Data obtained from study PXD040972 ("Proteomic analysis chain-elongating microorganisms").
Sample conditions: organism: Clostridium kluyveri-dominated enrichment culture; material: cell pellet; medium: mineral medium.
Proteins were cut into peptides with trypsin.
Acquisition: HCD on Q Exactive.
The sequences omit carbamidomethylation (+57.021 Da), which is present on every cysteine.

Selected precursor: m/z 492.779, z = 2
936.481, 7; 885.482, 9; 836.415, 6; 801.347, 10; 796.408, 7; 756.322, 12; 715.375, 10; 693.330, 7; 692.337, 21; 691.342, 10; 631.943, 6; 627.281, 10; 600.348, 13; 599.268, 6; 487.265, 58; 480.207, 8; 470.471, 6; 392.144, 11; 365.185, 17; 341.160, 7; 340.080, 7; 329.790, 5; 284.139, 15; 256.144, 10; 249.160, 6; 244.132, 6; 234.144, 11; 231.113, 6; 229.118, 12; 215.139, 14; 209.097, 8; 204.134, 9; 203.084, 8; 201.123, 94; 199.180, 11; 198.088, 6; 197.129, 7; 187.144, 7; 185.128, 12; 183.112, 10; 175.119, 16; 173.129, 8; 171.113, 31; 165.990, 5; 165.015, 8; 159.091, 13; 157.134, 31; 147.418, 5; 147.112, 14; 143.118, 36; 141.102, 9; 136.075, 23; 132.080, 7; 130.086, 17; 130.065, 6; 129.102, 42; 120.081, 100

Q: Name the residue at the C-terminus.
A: K = lysine.

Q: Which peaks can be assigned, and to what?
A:
* 147.112 = y(1) +K
* 204.134 = y(2) +G
* 487.265 = y(4) +PW
* 600.348 = y(5) +L
* 715.375 = y(6) +D
* 885.482 = y(8) +AV
* 171.113 = b(2) +VA
* 129.102 = y(1)-H2O
* 130.086 = y(1)-NH3
* 143.118 = a(2)
* 341.160 = PWG internal
* 159.091 = imm W

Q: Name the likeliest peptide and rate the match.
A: VAVDLPWGK
Probability correct: 0.99
Close rivals: nothing close

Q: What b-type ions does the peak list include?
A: b2.

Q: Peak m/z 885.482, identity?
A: m/z 885.482 corresponds to y(8), i.e. the last 8 residues (AVDLPWGK), charge 1+.

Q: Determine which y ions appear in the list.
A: y1, y2, y4, y5, y6 and y8.

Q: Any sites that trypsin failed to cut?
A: None present.